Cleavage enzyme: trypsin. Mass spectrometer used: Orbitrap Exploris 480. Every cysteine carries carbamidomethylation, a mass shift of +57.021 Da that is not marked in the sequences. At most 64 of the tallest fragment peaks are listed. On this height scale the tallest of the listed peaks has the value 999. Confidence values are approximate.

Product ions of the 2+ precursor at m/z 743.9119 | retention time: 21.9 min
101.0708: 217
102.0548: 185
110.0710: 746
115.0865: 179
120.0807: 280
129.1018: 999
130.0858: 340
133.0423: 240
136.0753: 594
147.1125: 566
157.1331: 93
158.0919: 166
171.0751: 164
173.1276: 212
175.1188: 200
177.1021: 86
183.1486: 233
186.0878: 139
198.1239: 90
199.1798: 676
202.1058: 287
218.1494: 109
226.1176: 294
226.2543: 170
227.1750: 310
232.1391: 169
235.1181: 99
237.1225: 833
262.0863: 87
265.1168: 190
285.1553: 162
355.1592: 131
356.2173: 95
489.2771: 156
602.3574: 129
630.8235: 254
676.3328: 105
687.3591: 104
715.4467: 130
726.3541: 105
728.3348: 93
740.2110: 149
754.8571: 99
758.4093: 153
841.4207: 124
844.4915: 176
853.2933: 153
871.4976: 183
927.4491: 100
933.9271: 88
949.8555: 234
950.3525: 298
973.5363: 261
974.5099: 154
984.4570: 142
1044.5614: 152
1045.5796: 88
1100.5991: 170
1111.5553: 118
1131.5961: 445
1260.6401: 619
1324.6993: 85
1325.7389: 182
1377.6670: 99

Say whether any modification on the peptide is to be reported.
No, there is none to report.

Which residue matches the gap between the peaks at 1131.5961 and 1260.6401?
The spacing of 129.0440 matches glutamate (E), whose residue mass is 129.0426.

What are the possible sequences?
LIESAEELIKEGR, 99%

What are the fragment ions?
| m/z | ion |
|---|---|
| 199.18 | a2 |
| 1260.64 | y11 |
| 1131.60 | y10 |
| 227.18 | b2 |
| 973.54 | y8 |
| 630.82 | y11++ |
| 175.12 | y1 |
| 102.05 | Imm-E |
| 844.49 | y7 |
| 232.14 | y2 |
| 158.09 | y1-NH3 |
| 489.28 | y4 |
| 1044.56 | y9 |
| 715.45 | y6 |
| 602.36 | y5 |
| 687.36 | y12++ |
| 356.22 | b3 |

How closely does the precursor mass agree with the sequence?
+3.6 ppm, based on a calculated m/z of 743.9092.

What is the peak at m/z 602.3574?
At m/z 602.3574: y5, corresponding to the last 5 residues (IKEGR), charge 1+.